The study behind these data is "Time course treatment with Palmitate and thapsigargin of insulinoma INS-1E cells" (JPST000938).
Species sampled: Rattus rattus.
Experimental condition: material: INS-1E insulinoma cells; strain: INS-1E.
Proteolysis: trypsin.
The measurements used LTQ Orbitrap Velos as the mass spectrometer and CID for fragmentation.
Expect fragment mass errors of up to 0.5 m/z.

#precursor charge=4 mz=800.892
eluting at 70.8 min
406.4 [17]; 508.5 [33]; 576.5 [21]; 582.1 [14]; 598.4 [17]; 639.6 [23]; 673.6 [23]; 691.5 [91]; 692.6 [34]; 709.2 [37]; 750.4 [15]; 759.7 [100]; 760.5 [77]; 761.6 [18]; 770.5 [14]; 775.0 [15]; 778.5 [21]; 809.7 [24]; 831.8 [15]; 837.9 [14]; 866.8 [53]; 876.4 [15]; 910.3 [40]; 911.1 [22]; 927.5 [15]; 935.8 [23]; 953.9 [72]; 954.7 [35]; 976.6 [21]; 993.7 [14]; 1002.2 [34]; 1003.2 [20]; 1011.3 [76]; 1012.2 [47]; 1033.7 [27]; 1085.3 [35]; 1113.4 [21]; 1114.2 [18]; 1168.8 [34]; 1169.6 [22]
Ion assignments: y12^2+ = 709.2, y13^2+ +T = 759.7, y15^2+ +DV = 866.8, y16^2+ +S = 910.3, y17^2+ +S = 953.9, y18^2+ +D = 1011.3, y20^2+ +GF = 1113.4, y23^3+ +SPT = 837.9, b1 +(+304.21)-T = 406.4, b3 +GL = 576.5, b4 +D = 691.5, b5 +S = 778.5, b7 +PT = 976.6, b8 +G = 1033.7, y11^2+ or b4-H2O = 673.6, b4 isotope = 692.6
Sequences that fit:
- (+304.21)-TGLDSPTGFDSSDVTANSFTVHW(+31.99)VAPR - likely
Precursor neutral mass: 3199.539 Da